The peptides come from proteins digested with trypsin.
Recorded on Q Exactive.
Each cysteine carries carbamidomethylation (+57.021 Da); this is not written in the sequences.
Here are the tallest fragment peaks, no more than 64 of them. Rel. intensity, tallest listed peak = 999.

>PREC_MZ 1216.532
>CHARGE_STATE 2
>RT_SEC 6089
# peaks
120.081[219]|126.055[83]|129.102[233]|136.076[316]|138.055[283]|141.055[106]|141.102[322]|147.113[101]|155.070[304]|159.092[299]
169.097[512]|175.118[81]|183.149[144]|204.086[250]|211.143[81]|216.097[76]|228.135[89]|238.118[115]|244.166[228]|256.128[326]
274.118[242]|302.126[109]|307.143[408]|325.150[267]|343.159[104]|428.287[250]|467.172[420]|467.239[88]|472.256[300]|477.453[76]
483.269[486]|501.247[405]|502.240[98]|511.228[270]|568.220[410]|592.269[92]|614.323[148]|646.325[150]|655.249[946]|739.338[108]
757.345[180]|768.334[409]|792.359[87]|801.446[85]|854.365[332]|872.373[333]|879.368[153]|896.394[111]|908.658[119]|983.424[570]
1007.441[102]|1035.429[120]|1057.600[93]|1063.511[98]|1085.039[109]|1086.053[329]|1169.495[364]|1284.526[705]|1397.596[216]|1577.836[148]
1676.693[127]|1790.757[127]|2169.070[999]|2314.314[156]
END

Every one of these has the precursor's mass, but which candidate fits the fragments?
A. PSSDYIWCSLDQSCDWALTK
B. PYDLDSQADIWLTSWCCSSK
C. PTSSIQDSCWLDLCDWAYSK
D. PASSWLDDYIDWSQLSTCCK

PASSWLDDYIDWSQLSTCCK, listed as D. Tally of matched b and y ions: 2 for A, 1 for B, 2 for C and 17 for D.

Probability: 99%
Peak assignments: 147.113: y1 +K, 307.143: y2 +C, 467.172: y3 +C, 568.220: y4 +T, 655.249: y5 +S, 768.334: y6 +L, 896.394: y7 +Q, 983.424: y8 +S, 1169.495: y9 +W, 1284.526: y10 +D, 1397.596: y11 +I, 169.097: b2 +PA, 256.128: b3 +S, 343.159: b4 +S, 757.345: b7 +WLD, 872.373: b8 +D, 1035.429: b9 +Y, 129.102: y1-H2O, 879.368: y7-NH3, 238.118: b3-H2O, 325.150: b4-H2O, 511.228: b5-H2O, 739.338: b7-H2O, 854.365: b8-H2O, 141.102: a2, 228.135: a3, 1007.441: a9, 216.097: internal SQ, 274.118: internal SW, 136.076: imm(Y), 159.092: imm(W)